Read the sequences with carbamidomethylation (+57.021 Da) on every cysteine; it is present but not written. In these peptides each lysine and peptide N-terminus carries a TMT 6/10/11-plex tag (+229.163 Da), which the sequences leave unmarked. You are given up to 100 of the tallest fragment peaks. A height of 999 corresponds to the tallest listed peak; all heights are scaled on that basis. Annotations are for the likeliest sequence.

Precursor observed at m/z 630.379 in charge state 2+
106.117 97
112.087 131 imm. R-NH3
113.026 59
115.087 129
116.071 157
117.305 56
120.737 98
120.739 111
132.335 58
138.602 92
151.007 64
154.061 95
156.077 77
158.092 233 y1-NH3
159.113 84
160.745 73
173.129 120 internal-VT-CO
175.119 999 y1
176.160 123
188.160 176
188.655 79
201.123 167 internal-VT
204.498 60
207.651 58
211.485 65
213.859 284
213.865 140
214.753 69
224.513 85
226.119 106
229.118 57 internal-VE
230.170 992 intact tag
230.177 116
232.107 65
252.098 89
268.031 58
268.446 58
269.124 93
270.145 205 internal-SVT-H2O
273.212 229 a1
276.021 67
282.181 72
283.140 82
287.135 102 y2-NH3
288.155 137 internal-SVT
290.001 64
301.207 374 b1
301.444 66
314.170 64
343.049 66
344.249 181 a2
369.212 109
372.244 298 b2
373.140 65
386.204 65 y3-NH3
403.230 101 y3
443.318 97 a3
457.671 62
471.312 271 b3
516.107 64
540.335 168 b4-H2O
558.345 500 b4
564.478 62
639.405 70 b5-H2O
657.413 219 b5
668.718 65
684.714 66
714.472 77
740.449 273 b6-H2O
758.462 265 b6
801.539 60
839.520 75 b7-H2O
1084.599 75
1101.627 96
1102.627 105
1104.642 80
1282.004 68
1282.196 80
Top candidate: AAVSVTVVER 99%
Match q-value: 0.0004
Precursor neutral mass: 1258.743 Da
Order not shown by the fragments: V8-E9

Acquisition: The sample comes from Drosophila melanogaster. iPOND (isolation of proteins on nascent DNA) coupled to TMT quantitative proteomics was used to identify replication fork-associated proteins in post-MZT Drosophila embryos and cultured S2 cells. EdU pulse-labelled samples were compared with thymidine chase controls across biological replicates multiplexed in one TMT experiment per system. Experimental condition: material: whole embryos; time: 3-5 h after egg laying (post-MZT); extract: iPOND streptavidin pull-down of EdU-labelled nascent chromatin; multiplexed conditions: EdU pulse and thymidine chase replicates. The digestion used trypsin. Acquired with HCD fragmentation.